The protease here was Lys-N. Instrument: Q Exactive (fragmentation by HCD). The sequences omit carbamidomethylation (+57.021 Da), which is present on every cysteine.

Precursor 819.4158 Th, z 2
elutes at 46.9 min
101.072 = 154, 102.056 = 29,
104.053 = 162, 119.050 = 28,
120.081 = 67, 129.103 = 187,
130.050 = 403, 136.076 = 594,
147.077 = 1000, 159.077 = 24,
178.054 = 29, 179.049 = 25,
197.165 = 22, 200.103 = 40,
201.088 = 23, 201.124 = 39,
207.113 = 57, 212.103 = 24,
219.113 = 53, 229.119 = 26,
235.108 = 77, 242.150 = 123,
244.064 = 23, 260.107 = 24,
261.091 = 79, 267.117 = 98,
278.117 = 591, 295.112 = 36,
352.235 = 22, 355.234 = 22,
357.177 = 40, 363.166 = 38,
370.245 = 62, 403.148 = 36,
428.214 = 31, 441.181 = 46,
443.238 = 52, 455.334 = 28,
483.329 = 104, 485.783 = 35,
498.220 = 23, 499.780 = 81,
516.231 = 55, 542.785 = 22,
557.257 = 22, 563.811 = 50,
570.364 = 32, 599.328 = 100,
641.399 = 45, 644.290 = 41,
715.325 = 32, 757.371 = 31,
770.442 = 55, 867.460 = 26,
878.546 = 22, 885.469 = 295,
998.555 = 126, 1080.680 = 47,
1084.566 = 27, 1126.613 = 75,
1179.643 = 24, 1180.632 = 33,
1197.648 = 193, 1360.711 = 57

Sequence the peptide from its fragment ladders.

Given a precursor m/z of 819.4158 and a charge of 2+, the neutral mass equals 1636.817 Da.

Starting from water plus a proton (19.018), the y series reads from the C-terminus:
y1 147.077: +128.059 = Q
y2 278.117: +131.040 = M
y3 441.181: +163.064 = Y
From the end of the y ladder to the whole peptide (MH+): 1196.64 = an open gap

b series from the N-terminal end, starting value H+ (1.007):
b? 370.245: +369.238 = an open gap
b? 483.329: +113.084 = L/I
b? 570.364: +87.035 = S
b? 641.399: +71.035 = A
b? 770.442: +129.043 = E
b? 885.469: +115.027 = D
b? 998.555: +113.086 = L/I
b? 1126.613: +128.058 = Q
b? 1197.648: +71.035 = A
b? 1360.711: +163.063 = Y
MH+ minus water minus the last b ion: 259.10 = a gap that fits C(+57.02) + V, or M + Q (order open)

Together the steps give {369.238}LSAEDLQAYMQ, with each open stretch written as its mass. Mass does not tell L from I, so L stands for either.

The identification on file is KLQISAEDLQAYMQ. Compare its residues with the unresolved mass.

KLQ accounts for the 369.238 gap (calc. 369.238).
Whole peptide: calculated 1636.813 Da, measured 1636.817.

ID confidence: almost certain
Fragment annotation:
immonium Q	101.072
immonium E	102.056
immonium M	104.053
y1-NH3	130.050
immonium Y	136.076
y1	147.077
int. SA	159.077
int. QA	200.103
int. AE	201.088
int. IS	201.124
int. AY-CO	207.113
int. DL	229.119
int. AY	235.108
int. LQ	242.150
y2-H2O	260.107
y2-NH3	261.091
int. YM-CO	267.117
y2	278.117
int. YM	295.112
b3-H2O	352.235
int. LQI	355.234
int. DLQ	357.177
int. QAY	363.166
b3	370.245
int. SAED	403.148
int. DLQA	428.214
y3	441.181
b8 2+	443.238
a4	455.334
b4	483.329
b9 2+	499.780
b10 2+	563.811
b5	570.364
b11 2+	599.328
b6	641.399
b7	770.442
b8-H2O	867.460
b8	885.469
b9	998.555
b10	1126.613
b11-H2O	1179.643
b11-NH3	1180.632
b11	1197.648
b12	1360.711